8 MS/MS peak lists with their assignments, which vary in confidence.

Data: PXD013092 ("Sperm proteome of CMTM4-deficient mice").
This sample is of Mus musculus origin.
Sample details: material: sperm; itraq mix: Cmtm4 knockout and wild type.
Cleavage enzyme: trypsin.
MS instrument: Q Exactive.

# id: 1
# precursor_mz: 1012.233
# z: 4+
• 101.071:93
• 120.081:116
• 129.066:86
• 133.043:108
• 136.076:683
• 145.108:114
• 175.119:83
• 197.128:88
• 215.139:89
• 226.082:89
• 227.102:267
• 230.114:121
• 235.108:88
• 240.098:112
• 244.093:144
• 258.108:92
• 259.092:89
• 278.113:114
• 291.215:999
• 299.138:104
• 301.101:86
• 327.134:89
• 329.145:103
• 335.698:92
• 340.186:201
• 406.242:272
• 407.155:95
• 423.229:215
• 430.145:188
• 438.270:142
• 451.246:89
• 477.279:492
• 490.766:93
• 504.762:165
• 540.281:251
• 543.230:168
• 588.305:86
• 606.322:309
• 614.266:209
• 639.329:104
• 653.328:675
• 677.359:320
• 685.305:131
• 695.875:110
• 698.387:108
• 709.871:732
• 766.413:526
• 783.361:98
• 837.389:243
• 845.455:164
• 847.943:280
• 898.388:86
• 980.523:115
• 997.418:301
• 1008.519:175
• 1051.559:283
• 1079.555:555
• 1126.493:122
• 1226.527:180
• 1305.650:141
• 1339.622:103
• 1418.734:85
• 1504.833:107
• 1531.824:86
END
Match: (itraq4)-RHPYFYAPELLYYAEQYNEILTQC(cam)C(cam)AEADK(itraq4) as its M+2 isotope, 0.45; alternatively (itraq4)-RHPYFYAPELLYYAEQYN(deam)EILTQC(cam)C(cam)AEADK(itraq4) as its M+1 isotope, 0.45; alternatively (itraq4)-RHPYFYAPELLYYAEQ(deam)YNEILTQC(cam)C(cam)AEADK(itraq4) as its M+1 isotope, 0.10
Deamidation and a 13C precursor both add about 1 Da.
Species: Mus musculus
Identified fragments for the leading candidate:
y1: 291.215
y2: 406.242
y3: 477.279
y4: 606.322
y5: 677.359
y6: 837.389
y7: 997.418
y9: 1226.527
y10: 1339.622
b2: 438.270
b4: 698.387
b5: 845.455
b5^2+: 423.229
b6: 1008.519
b6^2+: 504.762
b7: 1079.555
b7^2+: 540.281
b9: 1305.650
b9^2+: 653.328
b10: 1418.734
b10^2+: 709.871
b11: 1531.824
b11^2+: 766.413
b12^2+: 847.943
a6: 980.523
a7: 1051.559
int LT-H2O: 197.128
int LT: 215.139
int NE-H2O: 226.082
int PE: 227.102
int TQ: 230.114
int YA: 235.108
int EQ-H2O: 240.098
int NE: 244.093
int EQ: 258.108
int YN: 278.113
int YY-CO: 299.138
int YY: 327.134
int AEQ: 329.145
int PEL: 340.186
int YNE: 407.155
imm. Q: 101.071
imm. F: 120.081
imm. C(cam): 133.043
imm. Y: 136.076
cleaved tag: 145.108

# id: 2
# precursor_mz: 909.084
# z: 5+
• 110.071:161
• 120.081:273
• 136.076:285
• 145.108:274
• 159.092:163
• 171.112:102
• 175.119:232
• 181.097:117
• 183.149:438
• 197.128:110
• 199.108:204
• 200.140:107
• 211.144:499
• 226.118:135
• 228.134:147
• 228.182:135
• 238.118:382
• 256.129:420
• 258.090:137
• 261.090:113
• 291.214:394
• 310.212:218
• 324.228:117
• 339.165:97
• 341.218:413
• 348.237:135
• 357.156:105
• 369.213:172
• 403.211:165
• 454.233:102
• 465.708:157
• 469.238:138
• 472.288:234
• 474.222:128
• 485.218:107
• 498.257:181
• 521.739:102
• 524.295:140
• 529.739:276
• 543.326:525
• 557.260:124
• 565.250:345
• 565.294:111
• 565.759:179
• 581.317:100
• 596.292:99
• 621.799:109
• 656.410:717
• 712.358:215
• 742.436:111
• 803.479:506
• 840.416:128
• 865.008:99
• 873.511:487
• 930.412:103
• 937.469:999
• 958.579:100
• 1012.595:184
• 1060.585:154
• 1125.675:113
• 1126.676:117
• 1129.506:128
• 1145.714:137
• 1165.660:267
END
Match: (itraq4)-HLEGM(ox)SDQAIMELNLPTGIPIVYELDQNLK(itraq4)PTK(itraq4)PMR as its M+1 isotope, 0.75; alternatively (itraq4)-HLEGM(ox)SDQAIMELN(deam)LPTGIPIVYELDQNLK(itraq4)PTK(itraq4)PMR, 0.15
Deamidation and a 13C precursor both add about 1 Da.
Species: Mus musculus
Identified fragments for the leading candidate:
y1: 175.119
y3: 403.211
y6: 873.511
y7: 1145.714
y12^2+: 865.008
y15^2+: 1060.585
y17^2+: 1165.660
b3: 524.295
b4: 581.317
b7: 930.412
b7^2+: 465.708
b8^2+: 529.739
b9: 1129.506
b10^2+: 621.799
y10-NH3^2+: 742.436
int PTG-H2O: 238.118
int PTG: 256.129
int PIV: 310.212
int IPI: 324.228
int LNL: 341.218
int LPTG: 369.213
imm. H: 110.071
imm. Y: 136.076
cleaved tag: 145.108

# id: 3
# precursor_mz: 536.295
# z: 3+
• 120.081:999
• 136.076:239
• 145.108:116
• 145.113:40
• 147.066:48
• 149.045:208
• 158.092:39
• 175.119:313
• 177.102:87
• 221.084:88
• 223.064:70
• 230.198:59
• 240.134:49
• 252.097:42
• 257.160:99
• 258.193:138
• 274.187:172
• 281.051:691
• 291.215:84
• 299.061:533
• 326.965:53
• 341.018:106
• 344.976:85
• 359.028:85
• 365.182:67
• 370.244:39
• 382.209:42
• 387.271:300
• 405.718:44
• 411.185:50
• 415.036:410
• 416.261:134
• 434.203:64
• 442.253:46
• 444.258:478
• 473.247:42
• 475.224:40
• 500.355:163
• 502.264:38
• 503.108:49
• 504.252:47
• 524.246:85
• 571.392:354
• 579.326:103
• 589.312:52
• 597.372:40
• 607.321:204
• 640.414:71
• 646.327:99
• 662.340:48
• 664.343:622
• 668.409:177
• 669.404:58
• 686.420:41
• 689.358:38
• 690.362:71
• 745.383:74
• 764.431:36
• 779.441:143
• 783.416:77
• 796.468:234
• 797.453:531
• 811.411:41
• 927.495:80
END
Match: (itraq4)-LGEYGFQN(-nh3)AILVR, 0.35; alternatively (itraq4)-LGEYGFQN(-nh3)ALIVR, 0.35; alternatively anything else, 0.30
Leucine and isoleucine cannot be told apart here.
Identified fragments for the leading candidate:
y1: 175.119
y2: 274.187
y3: 387.271
y4: 500.355
y5: 571.392
y6: 668.409
y7: 796.468
b1: 258.193
b3: 444.258
b4: 607.321
b5: 664.343
b6: 811.411
y1-NH3: 158.092
y2-NH3: 257.160
y3-NH3: 370.244
y7-NH3: 779.441
b4-H2O: 589.312
b5-H2O: 646.327
a1: 230.198
a3: 416.261
a4: 579.326
a6: 783.416
imm. F: 120.081
imm. Y: 136.076
cleaved tag: 145.108

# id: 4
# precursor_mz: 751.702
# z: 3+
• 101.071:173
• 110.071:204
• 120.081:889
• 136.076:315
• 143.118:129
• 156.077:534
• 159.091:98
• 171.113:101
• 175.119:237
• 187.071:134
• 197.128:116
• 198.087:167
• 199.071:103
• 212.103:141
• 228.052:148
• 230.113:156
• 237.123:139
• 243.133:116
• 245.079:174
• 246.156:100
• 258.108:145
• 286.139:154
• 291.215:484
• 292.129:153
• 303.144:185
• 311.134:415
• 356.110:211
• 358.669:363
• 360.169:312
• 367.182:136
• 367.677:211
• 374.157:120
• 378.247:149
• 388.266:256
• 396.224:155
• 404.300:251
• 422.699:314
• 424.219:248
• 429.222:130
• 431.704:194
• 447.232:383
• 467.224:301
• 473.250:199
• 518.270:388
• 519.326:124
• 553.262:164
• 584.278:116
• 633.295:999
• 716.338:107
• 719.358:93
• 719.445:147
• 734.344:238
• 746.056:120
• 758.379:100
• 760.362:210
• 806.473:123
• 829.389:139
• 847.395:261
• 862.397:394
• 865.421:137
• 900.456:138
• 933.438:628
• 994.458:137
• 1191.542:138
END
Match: (itraq4)-SGSAADTQAVADAVTYQLGFH, 0.99
Bonds covered: 11 of 20
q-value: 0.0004
Species: Mus musculus
Identified fragments:
y1: 156.077
y2: 303.144
y3: 360.169
y4: 473.250
y7: 865.421
b4: 447.232
b5: 518.270
b6: 633.295
b7: 734.344
b8: 862.397
b9: 933.438
y5-NH3: 584.278
b4-H2O: 429.222
b7-H2O: 716.338
int AV-CO: 143.118
int AV: 171.113
int AD: 187.071
int TQ-H2O: 212.103
int TQ: 230.113
int AAD: 258.108
int VAD: 286.139
int YQ: 292.129
imm. Q: 101.071
imm. H: 110.071
imm. F: 120.081
imm. Y: 136.076

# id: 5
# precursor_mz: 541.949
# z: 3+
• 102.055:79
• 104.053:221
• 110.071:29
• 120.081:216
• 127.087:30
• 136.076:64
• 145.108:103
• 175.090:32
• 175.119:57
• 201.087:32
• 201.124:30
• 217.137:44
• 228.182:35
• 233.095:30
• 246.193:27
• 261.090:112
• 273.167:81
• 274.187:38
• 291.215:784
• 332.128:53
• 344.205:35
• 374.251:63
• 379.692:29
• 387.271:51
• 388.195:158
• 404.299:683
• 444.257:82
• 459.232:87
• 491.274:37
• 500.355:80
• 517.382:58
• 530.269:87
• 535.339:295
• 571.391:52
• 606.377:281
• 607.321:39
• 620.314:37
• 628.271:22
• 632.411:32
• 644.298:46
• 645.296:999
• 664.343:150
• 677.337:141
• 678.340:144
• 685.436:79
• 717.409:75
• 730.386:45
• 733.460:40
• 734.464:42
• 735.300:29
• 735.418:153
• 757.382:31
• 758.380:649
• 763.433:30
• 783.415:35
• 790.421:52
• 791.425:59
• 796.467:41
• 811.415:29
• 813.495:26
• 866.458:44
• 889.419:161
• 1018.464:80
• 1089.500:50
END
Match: (itraq4)-QN(deam)AADIMEAMLK(itraq4), 0.99
Bonds covered: 11 of 11
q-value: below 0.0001
Identified fragments:
y1: 291.215
y2: 404.299
y3: 535.339
y4: 606.377
y5: 735.418
y6: 866.458
b1: 273.167
b2: 388.195
b3: 459.232
b4: 530.269
b5: 645.296
b6: 758.380
b7: 889.419
b8: 1018.464
b9: 1089.500
y1-NH3: 274.187
y2-NH3: 387.271
y5-H2O: 717.409
b5-NH3: 628.271
a6: 730.386
int EA: 201.087
int ME-CO: 233.095
int ME: 261.090
int MEA: 332.128
imm. E: 102.055
imm. M: 104.053
cleaved tag: 145.108

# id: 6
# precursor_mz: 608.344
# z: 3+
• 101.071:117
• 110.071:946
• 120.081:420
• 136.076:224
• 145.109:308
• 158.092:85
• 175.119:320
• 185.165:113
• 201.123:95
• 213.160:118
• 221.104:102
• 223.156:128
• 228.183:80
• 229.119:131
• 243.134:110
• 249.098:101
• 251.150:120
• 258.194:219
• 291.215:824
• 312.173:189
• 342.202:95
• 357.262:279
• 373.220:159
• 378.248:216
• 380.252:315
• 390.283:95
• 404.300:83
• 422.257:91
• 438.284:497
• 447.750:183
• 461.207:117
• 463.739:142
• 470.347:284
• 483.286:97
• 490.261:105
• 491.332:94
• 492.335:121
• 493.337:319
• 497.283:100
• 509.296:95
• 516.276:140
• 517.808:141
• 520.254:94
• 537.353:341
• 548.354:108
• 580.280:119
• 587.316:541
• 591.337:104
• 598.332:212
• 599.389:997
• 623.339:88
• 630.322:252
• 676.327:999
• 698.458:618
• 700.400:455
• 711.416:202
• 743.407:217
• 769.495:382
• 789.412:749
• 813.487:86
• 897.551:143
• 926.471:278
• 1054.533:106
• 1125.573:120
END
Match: (itraq4)-LVLEVAQHLGES(fo)TVR, 0.60; alternatively (itraq4)-LVLEVAQHLGEST(fo)VR, 0.25
The peaks do not settle the modification site.
Species: Mus musculus
Identified fragments for the leading candidate:
y1: 175.119
y4: 490.261
y6: 676.327
y7: 789.412
y8: 926.471
y8^2+: 463.739
y9: 1054.533
y10: 1125.573
b1: 258.194
b2: 357.262
b3: 470.347
b4: 599.389
b5: 698.458
b6: 769.495
b7: 897.551
b8^2+: 517.808
y1-NH3: 158.092
b8-NH3^2+: 509.296
int VL-CO: 185.165
int TV: 201.123
int VL: 213.160
int HL-CO: 223.156
int EV: 229.119
int LE: 243.134
int HL: 251.150
int VLE: 342.202
imm. Q: 101.071
imm. H: 110.071
cleaved tag: 145.109

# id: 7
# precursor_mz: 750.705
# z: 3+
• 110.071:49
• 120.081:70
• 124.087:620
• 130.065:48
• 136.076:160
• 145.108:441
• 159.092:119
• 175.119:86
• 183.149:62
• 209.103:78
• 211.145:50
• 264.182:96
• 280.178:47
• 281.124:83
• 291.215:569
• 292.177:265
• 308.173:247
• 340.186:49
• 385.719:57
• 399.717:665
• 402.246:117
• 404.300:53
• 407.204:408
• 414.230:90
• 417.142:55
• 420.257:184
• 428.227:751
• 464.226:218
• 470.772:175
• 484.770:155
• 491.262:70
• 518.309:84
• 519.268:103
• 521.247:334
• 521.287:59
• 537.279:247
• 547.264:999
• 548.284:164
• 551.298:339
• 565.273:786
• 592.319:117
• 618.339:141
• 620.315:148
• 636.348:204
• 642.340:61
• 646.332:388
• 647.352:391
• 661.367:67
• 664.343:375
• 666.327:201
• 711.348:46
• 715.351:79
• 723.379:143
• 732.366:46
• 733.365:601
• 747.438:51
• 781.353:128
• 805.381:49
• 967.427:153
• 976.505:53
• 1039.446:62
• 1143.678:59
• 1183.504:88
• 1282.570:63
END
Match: (itraq4)-YPIEHGIITN(deam)WDDMEK(itraq4), 0.95
Bonds covered: 10 of 15
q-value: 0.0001
Identified fragments:
y1: 291.215
y2: 420.257
y3: 551.298
y4: 666.327
y5: 781.353
y6: 967.427
y8: 1183.504
b1: 308.173
b3: 518.309
b4: 647.352
b10^2+: 642.340
y2-H2O: 402.246
a1: 280.178
int PIE: 340.186
int N(deam)WD: 417.142
imm. H: 110.071
imm. Y: 136.076
imm. W: 159.092
cleaved tag: 145.108

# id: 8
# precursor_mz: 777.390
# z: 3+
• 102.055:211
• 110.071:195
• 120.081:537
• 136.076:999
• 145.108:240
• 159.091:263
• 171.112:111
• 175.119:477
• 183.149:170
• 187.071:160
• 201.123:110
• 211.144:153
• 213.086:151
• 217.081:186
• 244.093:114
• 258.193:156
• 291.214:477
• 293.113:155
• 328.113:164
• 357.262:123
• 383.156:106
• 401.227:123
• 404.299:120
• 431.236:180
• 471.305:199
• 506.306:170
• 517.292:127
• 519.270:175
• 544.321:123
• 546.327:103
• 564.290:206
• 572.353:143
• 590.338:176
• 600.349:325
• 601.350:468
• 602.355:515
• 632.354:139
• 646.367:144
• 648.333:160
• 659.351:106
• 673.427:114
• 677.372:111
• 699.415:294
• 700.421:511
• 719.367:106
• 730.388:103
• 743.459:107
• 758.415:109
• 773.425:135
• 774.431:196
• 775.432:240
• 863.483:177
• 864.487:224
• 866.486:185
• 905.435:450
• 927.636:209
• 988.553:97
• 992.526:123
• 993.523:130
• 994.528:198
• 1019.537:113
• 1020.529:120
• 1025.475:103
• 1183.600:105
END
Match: (itraq4)-MIQMAGEIADGMAYLNANK(itraq4) as its M+1 isotope, 0.80; alternatively anything else, 0.20
Identified fragments:
y1: 291.214
y4: 590.338
y6: 866.486
b3: 517.292
b4: 648.333
b5: 719.367
b7: 905.435
int ADG: 244.093
imm. E: 102.055
imm. Y: 136.076
cleaved tag: 145.108